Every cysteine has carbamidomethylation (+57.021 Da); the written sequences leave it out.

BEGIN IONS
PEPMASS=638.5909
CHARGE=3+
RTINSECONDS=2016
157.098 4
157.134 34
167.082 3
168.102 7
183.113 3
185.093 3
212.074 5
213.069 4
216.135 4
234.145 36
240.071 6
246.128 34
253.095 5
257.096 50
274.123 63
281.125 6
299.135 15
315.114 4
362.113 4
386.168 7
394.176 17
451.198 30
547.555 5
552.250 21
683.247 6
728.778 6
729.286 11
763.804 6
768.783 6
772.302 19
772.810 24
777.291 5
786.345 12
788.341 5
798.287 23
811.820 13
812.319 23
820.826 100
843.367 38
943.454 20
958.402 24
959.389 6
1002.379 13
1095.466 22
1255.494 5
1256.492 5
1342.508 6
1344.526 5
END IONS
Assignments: {"234.145": "y2", "394.176": "y3", "451.198": "y4", "552.250": "y5", "786.345": "y7", "843.367": "y8", "958.402": "y9", "1095.466": "y10", "1255.494": "y11", "1342.508": "y12", "728.778": "y13++", "772.302": "y14++", "820.826": "y15++", "547.555": "y15+++", "274.123": "b2", "216.135": "y2-H2O", "811.820": "y15-H2O++", "812.319": "y15-NH3++", "1344.526": "b12-H2O", "246.128": "a2", "157.098": "internal-PS-CO", "167.082": "internal-PS-H2O", "185.093": "internal-PS", "253.095": "internal-HD", "281.125": "internal-PSN-H2O", "299.135": "internal-PSN", "362.113": "internal-NSC", "386.168": "internal-PSNS", "772.810": "y14++ M+1", "1256.492": "y11 M+1"}
Proposed sequence: LCPSNSCHDGFSTGCSK [99%]
Modified residues: only the fixed ones; Molecular formula: C75H116N24O29S3; Mass error: +0.3 ppm; Intensity explained: 72%; From protein: Uncharacterized protein (THAPSDRAFT_268958, B8C3T7); Residues the ladder does not order: L1-C2, F11-S12, S16-K17

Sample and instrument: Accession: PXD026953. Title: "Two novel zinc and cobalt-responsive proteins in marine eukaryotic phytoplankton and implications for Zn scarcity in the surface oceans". The study asks how marine diatoms respond at the proteome level to scarce zinc and cobalt, and identifies two Zn/Co responsive proteins (ZCRP-A and ZCRP-B). In this dataset, Thalassiosira pseudonana cultures grown with added zinc (no cobalt) or with a range of added cobalt (no zinc) were analysed by label-free global proteomics. Conditions of this sample: organism: Thalassiosira pseudonana; strain: CCMP1335; material: whole cells; treatment: cobalt added (no zinc); time: log phase; medium: EDTA-buffered trace metal seawater medium. Proteins were cut into peptides with trypsin. MS instrument: Q Exactive.